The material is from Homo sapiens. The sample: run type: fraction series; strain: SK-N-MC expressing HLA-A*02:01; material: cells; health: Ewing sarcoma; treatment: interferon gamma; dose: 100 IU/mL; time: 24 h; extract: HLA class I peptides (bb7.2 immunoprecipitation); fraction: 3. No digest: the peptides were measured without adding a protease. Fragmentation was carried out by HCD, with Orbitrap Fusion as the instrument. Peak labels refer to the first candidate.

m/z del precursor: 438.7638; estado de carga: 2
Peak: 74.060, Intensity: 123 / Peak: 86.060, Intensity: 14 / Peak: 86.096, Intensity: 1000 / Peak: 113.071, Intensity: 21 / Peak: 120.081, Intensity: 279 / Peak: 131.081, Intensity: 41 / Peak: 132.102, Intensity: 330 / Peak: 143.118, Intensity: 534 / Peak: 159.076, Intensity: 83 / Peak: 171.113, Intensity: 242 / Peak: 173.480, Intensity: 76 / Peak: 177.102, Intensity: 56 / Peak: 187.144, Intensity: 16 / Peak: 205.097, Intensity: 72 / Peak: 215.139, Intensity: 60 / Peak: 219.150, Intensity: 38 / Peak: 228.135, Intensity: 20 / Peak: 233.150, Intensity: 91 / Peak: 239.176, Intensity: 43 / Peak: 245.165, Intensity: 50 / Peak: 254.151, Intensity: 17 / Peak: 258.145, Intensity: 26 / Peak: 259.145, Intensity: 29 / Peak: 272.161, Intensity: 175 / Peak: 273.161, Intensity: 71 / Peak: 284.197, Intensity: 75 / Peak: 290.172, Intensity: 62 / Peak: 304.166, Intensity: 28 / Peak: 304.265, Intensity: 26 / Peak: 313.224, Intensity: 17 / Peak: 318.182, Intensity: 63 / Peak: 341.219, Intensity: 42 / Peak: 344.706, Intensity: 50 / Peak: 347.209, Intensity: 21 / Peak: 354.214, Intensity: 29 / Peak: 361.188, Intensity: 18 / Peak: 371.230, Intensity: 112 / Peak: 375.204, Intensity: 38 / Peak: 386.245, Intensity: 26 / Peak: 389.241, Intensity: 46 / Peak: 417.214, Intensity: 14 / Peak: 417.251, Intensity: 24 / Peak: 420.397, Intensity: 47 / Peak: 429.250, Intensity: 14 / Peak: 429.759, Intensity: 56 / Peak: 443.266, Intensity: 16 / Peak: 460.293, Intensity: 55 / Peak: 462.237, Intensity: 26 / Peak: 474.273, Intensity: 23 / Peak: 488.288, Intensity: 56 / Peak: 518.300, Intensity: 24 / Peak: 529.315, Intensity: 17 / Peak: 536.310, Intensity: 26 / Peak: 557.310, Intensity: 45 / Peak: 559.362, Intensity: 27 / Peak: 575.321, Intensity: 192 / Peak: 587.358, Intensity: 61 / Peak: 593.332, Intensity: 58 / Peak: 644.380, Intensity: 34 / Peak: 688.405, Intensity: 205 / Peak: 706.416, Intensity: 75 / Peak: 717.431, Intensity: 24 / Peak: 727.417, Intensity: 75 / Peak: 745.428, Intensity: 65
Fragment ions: 132.102: y(1), 233.150: y(2), 290.172: y(3), 389.241: y(4), 536.310: y(5), 593.332: y(6), 706.416: y(7), 171.113: b(2), 284.197: b(3), 341.219: b(4), 488.288: b(5), 587.358: b(6), 644.380: b(7), 745.428: b(8), 215.139: y(2)-H2O, 272.161: y(3)-H2O, 371.230: y(4)-H2O, 518.300: y(5)-H2O, 575.321: y(6)-H2O, 688.405: y(7)-H2O, 727.417: b(8)-H2O, 143.118: a(2), 313.224: a(4), 460.293: a(5), 559.362: a(6), 717.431: a(8), 429.759: prec-H2O²⁺, 131.081: internal-GT-CO, 159.076: internal-GT, 177.102: internal-GF-CO, 205.097: internal-GF, 258.145: internal-VGT, 304.166: internal-GFV, 318.182: internal-LGF, 361.188: internal-GFVG, 417.251: internal-LGFV, 74.060: T immonium, 86.096: L/I immonium, 120.081: F immonium
Assignment: GLLGFVGTL, probability 0.99
Chemical formula: C42H69N9O11
Calculated monoisotopic mass: 875.5117 Da
Share of listed intensity explained: 85%
Order not fixed by the main ion series: G1-L2